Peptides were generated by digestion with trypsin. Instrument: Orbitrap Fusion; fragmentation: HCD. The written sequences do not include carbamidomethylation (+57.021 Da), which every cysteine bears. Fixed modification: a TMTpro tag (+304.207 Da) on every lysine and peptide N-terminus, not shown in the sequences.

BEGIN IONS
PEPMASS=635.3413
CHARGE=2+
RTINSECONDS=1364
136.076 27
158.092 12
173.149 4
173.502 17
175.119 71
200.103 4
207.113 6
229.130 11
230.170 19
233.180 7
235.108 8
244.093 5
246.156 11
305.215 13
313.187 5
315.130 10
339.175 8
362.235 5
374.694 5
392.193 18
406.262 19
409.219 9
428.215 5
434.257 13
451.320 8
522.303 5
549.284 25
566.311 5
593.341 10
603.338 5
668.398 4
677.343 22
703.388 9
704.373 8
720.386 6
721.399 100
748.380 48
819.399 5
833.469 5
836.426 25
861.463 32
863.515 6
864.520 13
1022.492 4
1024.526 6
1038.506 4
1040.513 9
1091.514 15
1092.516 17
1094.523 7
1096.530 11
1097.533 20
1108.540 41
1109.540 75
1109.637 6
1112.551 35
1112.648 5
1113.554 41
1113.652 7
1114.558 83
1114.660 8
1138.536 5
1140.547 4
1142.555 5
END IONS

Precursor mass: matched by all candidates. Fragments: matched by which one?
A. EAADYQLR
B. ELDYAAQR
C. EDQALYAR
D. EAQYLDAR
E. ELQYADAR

Choice C (EDQALYAR). Matched b and y ions stand at 3 for A, 3 for B, 13 for C, 5 for D and 5 for E.

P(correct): 99%
Assigned peaks: imm. Y = 136.076; y1-NH3 = 158.092; y1 = 175.119; internal QA = 200.103; internal YA-CO = 207.113; y2-NH3 = 229.130; internal YA = 235.108; internal DQ = 244.093; y2 = 246.156; intact tag = 305.215; internal QAL = 313.187; internal DQA = 315.130; y3-NH3 = 392.193; a1 = 406.262; y3 = 409.219; internal DQAL = 428.215; b1 = 434.257; y4 = 522.303; b2 = 549.284; y5 = 593.341; b3 = 677.343; y6-NH3 = 704.373; a4 = 720.386; y6 = 721.399; b4 = 748.380; y7-NH3 = 819.399; a5 = 833.469; y7 = 836.426; b5 = 861.463; b6 = 1024.526